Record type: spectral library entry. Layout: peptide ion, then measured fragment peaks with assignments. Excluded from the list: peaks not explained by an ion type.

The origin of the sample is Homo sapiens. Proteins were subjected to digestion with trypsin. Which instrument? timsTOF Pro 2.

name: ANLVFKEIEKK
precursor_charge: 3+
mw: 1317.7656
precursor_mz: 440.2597
masses: [510.807,615.853,646.375,774.472,921.536,1020.604,1247.746]
heights: [218,186,634,524,999,102,424]
ann: ["y_8++","y_10-NH3++","y_5","y_6","y_7","y_8","y_10"]
Conf.: 99%